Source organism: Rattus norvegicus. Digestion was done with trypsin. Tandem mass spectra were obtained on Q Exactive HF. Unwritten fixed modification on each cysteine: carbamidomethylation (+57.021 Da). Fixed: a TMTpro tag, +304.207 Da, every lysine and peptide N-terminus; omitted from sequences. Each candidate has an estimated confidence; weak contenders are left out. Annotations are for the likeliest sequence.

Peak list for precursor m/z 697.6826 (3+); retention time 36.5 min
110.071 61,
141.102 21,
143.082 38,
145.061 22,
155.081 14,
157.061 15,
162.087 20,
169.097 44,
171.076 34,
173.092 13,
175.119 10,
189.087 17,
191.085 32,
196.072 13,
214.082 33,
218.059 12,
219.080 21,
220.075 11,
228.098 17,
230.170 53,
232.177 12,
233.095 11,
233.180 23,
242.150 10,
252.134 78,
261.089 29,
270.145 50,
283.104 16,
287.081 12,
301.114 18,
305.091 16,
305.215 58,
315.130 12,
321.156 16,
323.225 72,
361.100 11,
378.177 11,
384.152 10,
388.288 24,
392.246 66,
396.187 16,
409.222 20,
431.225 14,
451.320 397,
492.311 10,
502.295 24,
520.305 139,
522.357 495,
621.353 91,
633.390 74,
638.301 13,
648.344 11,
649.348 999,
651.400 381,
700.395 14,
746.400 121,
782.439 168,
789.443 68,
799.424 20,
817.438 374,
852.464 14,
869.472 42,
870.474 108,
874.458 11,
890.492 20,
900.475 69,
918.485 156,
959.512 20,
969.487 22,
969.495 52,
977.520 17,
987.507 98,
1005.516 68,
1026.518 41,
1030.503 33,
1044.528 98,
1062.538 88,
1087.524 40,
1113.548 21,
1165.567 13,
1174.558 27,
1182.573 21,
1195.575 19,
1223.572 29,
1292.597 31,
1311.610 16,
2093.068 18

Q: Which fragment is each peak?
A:
y1: 451.320
y2: 522.357
y3: 651.400
y4: 782.439
y5: 869.472
b1: 392.246
b2: 520.305
b3: 649.348
b4: 746.400
b5: 817.438
b6: 918.485
b7: 1005.516
b8: 1062.538
y3-H2O: 633.390
b2-H2O: 502.295
b5-H2O: 799.424
b6-H2O: 900.475
b7-H2O: 987.507
b8-H2O: 1044.528
a2: 492.311
a3: 621.353
a5: 789.443
a6: 890.492
a7: 977.520
internal PA-CO: 141.102
internal SG: 145.061
internal AT-H2O: 155.081
internal PA: 169.097
internal TS-H2O: 171.076
internal AT: 173.092
internal TS: 189.087
internal SM-CO: 191.085
internal GC: 218.059
internal SM: 219.080
internal ME-CO: 233.095
internal PAT-H2O: 252.134
internal ME: 261.089
internal PAT: 270.145
internal SGC-H2O: 287.081
internal SGC: 305.091
intact tag: 305.215

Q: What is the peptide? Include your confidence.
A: SQEPATSGCSMEAK
Match probability: 99%

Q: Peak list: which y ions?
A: y1, y2, y3, y4 and y5.

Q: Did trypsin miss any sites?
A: There are none.

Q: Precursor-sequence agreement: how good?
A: That is an error of -0.5 ppm, since the calculated m/z is 697.6829.